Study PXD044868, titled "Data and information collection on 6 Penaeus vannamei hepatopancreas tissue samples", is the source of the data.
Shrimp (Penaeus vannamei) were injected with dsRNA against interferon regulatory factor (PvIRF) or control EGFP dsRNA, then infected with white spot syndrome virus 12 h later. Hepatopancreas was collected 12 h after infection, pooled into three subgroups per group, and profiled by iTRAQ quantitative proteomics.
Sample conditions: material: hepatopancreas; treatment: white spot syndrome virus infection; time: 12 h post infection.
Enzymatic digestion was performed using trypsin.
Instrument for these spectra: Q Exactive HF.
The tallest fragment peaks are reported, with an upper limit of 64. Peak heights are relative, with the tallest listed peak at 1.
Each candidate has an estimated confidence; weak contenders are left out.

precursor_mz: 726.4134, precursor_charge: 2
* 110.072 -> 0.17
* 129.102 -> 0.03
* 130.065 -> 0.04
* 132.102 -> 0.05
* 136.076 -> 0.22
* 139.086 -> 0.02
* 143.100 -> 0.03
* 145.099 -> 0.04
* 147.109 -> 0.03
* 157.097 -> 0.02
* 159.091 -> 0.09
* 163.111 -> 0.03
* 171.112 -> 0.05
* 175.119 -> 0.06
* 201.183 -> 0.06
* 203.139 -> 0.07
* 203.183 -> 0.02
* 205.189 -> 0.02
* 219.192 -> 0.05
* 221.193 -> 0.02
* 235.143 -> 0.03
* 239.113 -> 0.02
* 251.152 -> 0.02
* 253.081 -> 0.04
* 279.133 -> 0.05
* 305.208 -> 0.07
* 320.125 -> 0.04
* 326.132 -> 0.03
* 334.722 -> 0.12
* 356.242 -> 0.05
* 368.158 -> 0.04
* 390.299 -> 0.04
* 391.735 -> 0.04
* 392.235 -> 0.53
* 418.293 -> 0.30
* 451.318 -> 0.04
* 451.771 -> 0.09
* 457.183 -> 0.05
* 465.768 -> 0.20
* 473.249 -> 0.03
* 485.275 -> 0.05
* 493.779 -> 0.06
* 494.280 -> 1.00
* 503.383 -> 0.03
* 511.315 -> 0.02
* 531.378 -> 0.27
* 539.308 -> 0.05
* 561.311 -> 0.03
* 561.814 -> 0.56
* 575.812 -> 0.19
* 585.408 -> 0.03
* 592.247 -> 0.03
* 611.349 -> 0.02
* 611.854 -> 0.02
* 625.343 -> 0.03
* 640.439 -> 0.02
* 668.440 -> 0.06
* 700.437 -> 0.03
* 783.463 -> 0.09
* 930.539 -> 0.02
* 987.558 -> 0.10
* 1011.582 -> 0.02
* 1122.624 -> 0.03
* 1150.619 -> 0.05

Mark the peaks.
132.10 y1 +L, 203.14 y2 +A, 418.29 b1 +(itraq8)-L, 531.38 b2 +I, 668.44 b3 +H, 783.46 b4 +D, 930.54 b5 +F, 465.77 b5 2+, 987.56 b6 +G, 494.28 b6 2+, 1150.62 b7 +Y, 575.81 b7 2+, 625.34 b8 2+ +V, 485.28 b6-H2O 2+, 390.30 a1, 503.38 a2, 640.44 a3, 1122.62 a7, 171.11 int(VA), 320.13 int(DFG), 368.16 int(FGY), 457.18 int(HDFG), 110.07 imm H, 136.08 imm Y

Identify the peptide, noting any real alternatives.
(itraq8)-LIHDFGYVAL
Confidence: very strong

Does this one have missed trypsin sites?
None were missed.

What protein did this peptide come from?
I-connectin (C7M84_016129, A0A3R7NSY1), residues 1421 to 1430 (shared; other genes: 1).

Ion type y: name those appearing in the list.
y1 and y2.

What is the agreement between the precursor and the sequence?
A theoretical m/z of 726.4136 puts the error at -0.3 ppm.